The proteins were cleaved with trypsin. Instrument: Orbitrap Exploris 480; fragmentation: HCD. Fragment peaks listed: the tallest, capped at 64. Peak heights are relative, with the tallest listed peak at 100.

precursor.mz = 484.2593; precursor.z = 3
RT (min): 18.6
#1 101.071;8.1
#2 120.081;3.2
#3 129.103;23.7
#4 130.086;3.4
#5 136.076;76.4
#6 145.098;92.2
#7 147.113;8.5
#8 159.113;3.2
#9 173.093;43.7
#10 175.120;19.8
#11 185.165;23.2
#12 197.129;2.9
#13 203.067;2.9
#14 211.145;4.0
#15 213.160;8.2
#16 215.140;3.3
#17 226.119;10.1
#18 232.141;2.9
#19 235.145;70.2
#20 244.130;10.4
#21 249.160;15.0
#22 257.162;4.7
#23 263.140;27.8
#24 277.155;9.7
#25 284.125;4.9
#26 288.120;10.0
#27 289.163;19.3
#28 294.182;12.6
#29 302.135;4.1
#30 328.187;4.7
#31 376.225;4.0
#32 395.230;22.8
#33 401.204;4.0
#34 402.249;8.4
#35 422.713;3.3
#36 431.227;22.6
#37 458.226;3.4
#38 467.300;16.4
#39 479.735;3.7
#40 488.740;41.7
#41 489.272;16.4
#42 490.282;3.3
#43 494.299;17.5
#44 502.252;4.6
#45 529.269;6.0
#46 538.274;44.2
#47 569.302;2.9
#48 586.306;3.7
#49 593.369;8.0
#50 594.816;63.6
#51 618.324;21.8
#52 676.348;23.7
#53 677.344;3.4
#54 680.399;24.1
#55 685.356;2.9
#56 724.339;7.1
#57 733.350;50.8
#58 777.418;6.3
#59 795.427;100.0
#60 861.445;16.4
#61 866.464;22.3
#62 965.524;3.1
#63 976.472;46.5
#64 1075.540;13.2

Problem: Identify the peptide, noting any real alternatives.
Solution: VYLVDKDESIGGR (prob. 99%)

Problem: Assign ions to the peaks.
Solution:
m/z 136.076: Y immonium
m/z 175.120: y1
m/z 185.165: internal-LV-CO
m/z 213.160: internal-LV
m/z 232.141: y2
m/z 235.145: a2
m/z 244.130: internal-DK
m/z 249.160: internal-YL-CO
m/z 263.140: b2
m/z 277.155: internal-YL
m/z 289.163: y3
m/z 328.187: internal-LVD
m/z 376.225: b3
m/z 402.249: y4
m/z 422.713: y8-NH3^2
m/z 431.227: y8^2
m/z 458.226: internal-VDKD
m/z 479.735: y9-H2O^2
m/z 488.740: y9^2
m/z 529.269: y10-H2O^2
m/z 538.274: y10^2
m/z 586.306: y11-NH3^2
m/z 594.816: y11^2
m/z 618.324: y6
m/z 676.348: y12^2
m/z 733.350: y7
m/z 861.445: y8
m/z 976.472: y9
m/z 1075.540: y10

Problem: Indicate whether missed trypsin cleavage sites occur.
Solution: The enzyme failed to cut after K6, giving a count of 1.

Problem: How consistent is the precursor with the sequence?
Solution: Compared with the calculated m/z (484.2561), the error amounts to +6.7 ppm.